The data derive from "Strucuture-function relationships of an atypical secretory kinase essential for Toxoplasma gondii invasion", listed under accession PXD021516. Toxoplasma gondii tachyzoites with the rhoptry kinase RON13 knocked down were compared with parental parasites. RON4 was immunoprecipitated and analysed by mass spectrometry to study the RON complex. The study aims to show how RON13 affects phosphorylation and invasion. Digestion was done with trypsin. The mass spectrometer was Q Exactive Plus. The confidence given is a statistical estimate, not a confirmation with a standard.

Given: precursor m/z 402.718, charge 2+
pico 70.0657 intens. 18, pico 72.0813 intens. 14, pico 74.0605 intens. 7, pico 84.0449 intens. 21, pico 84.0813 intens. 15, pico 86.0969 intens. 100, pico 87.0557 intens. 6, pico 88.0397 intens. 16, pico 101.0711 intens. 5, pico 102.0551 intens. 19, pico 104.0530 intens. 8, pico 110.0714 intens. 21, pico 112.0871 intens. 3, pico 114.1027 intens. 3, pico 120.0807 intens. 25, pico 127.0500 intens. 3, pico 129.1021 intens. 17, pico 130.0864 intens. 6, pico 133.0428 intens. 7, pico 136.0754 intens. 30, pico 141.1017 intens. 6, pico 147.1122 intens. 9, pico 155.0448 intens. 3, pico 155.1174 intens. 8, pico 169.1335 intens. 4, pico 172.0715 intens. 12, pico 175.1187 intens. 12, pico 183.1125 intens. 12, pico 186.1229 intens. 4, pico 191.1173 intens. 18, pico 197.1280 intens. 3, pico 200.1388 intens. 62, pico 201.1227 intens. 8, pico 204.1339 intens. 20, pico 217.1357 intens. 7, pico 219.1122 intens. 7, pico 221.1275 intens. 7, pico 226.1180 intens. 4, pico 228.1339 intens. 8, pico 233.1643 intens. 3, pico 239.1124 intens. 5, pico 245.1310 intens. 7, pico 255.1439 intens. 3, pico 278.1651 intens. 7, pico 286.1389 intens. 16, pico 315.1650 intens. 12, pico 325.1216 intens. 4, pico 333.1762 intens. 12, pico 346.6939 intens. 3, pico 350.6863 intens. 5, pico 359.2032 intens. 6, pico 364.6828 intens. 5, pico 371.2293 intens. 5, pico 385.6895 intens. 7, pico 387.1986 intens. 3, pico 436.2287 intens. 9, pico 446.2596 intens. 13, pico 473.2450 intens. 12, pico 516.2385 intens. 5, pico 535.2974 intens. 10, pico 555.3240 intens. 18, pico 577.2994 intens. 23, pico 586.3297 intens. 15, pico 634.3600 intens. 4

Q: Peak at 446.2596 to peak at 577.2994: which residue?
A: The residue matching the gap of 131.0398 is methionine (M), residue mass 131.0405.

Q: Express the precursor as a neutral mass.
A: Result 803.421 Da; calc: (m/z − 1.00728) × 2.

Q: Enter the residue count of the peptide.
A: Number of residues: 7.

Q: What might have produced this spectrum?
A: NIMLEGK (confidence 0.99)

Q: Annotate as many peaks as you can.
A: 86.10 (imm L/I), 200.14 (a2), 577.30 (y5), 84.04 (imm E-H2O), 204.13 (y2), 102.06 (imm E), 129.10 (y1-H2O), 84.08 (imm K-NH3), 446.26 (y4), 333.18 (y3), 315.17 (y3-H2O), 147.11 (y1), 228.13 (b2), 104.05 (imm M), 130.09 (y1-NH3), 87.06 (a1), 186.12 (y2-H2O)